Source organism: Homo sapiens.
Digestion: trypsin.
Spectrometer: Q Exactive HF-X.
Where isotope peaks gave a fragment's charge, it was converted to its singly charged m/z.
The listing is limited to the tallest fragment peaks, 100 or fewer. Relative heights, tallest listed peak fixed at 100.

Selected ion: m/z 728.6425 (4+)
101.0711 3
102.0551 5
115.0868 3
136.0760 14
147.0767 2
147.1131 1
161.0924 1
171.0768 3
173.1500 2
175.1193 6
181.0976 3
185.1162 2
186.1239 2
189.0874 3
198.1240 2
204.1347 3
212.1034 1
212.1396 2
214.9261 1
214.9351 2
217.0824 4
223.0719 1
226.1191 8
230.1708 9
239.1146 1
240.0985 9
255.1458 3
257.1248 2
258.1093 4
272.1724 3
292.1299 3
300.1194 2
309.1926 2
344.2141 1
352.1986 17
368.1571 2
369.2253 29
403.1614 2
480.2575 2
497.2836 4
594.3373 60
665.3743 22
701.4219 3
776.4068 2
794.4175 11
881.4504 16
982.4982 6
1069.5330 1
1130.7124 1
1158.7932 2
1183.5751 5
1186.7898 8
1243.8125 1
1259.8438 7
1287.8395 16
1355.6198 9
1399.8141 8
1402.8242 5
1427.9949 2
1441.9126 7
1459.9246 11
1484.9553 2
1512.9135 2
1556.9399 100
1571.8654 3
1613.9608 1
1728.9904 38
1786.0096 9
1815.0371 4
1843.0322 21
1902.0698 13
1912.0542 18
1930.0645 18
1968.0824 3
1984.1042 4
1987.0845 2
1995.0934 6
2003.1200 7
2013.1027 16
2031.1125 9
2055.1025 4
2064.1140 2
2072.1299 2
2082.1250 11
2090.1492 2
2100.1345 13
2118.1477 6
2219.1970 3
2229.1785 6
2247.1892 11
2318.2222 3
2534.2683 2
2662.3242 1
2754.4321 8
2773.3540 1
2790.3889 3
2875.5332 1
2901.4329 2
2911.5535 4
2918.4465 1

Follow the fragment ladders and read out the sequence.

Precursor (4+) at m/z 728.6425: neutral mass 2910.541 Da.

y-ion series, C-terminus onward, starting at 19.018 (water plus a proton):
y1 175.1193: +156.1015 = R
y2 272.1724: +97.0531 = P
y3 369.2253: +97.0529 = P
y4 497.2836: +128.0583 = Q
y5 594.3373: +97.0537 = P
y6 665.3743: +71.0370 = A
y7 794.4175: +129.0432 = E
y8 881.4504: +87.0329 = S
y9 982.4982: +101.0478 = T
y10 1069.5330: +87.0348 = S
y ion 1183.5751: +114.0421 = a mass that would fit N, or G + G
y ion 1355.6198: +172.0447 = possibly D + G (order not shown)
Interval from the last y ion to the full peptide (MH+): 1555.93 = a gap (residues unknown)

b series read N-terminus first; origin at a proton (1.007):
b1 344.2141: +343.2068 = N with the terminal +229.16
b ion 1186.7898: +842.5757 = a gap (residues unknown)
b ion 1287.8395: +101.0497 = T
b ion 1441.9126: +154.0731 = possibly G + P (order not shown)
b ion 1556.9399: +115.0273 = a mass that would fit D
b ion 1613.9608: +57.0209 = G
b ion 1728.9904: +115.0296 = D
b ion 1786.0096: +57.0192 = G
b ion 1843.0322: +57.0226 = G
b ion 1930.0645: +87.0323 = S
b ion 2031.1125: +101.0480 = T
b ion 2118.1477: +87.0352 = S
b ion 2247.1892: +129.0415 = E
b ion 2318.2222: +71.0330 = A

So far the sequence reads [TMT6plex]-N<gap 842.5757>T<gap 154.0731><gap 115.0273>GDGGSTSEAPQPPR, with masses in place of the unread parts.

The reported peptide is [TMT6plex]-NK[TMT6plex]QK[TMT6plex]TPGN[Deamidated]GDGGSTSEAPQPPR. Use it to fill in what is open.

842.5757 = K[TMT6plex]QK[TMT6plex] (calculated 842.574)
154.0731 = PG (calculated 154.074)
115.0273 = N[Deamidated] (calculated 115.027)
Calculated mass 2910.540 Da; observed 2910.541 Da.

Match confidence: 0.99
Ions assigned:
| m/z | ion |
|---|---|
| 101.0711 | Q immonium |
| 102.0551 | E immonium |
| 161.0924 | internal-ST-CO |
| 171.0768 | internal-ST-H2O |
| 175.1193 | y1 |
| 185.1162 | y3^2+ |
| 189.0874 | internal-ST |
| 198.1240 | internal-PQ-CO |
| 217.0824 | internal-SE |
| 226.1191 | internal-PQ |
| 230.1708 | cleaved tag |
| 255.1458 | y2-NH3 |
| 272.1724 | y2 |
| 344.2141 | b1 |
| 352.1986 | y3-NH3 |
| 369.2253 | y3 |
| 480.2575 | y4-NH3 |
| 497.2836 | y4 |
| 594.3373 | y5 |
| 665.3743 | y6 |
| 776.4068 | y7-H2O |
| 794.4175 | y7 |
| 881.4504 | y8 |
| 982.4982 | y9 |
| 1069.5330 | y10 |
| 1158.7932 | a4 |
| 1183.5751 | y12 |
| 1186.7898 | b4 |
| 1259.8438 | a5 |
| 1287.8395 | b5 |
| 1355.6198 | y14 |
| 1441.9126 | b7 |
| 1556.9399 | b8 |
| 1613.9608 | b9 |
| 1728.9904 | b10 |
| 1786.0096 | b11 |
| 1815.0371 | a12 |
| 1843.0322 | b12 |
| 1902.0698 | a13 |
| 1912.0542 | b13-H2O |
| 1930.0645 | b13 |
| 2003.1200 | a14 |
| 2013.1027 | b14-H2O |
| 2031.1125 | b14 |
| 2090.1492 | a15 |
| 2100.1345 | b15-H2O |
| 2118.1477 | b15 |
| 2219.1970 | a16 |
| 2229.1785 | b16-H2O |
| 2247.1892 | b16 |
| 2318.2222 | b17 |
| 2911.5535 | precursor |